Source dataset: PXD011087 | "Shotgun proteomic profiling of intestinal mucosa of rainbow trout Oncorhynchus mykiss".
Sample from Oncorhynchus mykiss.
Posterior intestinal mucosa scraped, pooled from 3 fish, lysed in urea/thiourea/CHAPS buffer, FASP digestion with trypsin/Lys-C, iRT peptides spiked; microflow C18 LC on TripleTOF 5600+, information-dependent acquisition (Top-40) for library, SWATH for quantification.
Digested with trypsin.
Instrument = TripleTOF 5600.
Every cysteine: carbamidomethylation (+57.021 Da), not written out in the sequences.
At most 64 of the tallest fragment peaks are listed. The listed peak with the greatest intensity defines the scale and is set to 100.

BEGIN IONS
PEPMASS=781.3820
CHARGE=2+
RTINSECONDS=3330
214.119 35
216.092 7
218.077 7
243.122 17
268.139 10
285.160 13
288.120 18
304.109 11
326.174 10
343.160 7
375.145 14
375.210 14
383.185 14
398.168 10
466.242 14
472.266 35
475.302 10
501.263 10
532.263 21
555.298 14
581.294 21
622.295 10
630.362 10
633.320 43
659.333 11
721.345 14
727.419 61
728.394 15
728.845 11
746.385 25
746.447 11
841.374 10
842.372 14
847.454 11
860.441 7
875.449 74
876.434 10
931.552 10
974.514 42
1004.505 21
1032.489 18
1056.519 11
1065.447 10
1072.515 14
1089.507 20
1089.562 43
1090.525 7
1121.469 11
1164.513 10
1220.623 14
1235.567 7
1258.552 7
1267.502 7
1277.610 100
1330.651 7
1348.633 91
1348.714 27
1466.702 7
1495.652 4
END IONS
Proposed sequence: NVAGMDVELTVEER
Certainty: 99%
Mods: none
Calculated monoisotopic mass: 1560.7454 Da
Share of listed intensity explained: 44%
Precursor neutral mass: 1560.749 Da
Stretches of unproven order: N1-V2, G4-M5, E8-L9, V11-R14
Matched peaks: 214.12 b2; 285.16 b3; 532.26 y4; 633.32 y5; 728.39 y6-H2O; 875.45 y7; 974.51 y8; 1072.52 y9-NH3; 1089.56 y9; 1277.61 y11; 1330.65 y12-H2O; 1348.63 y12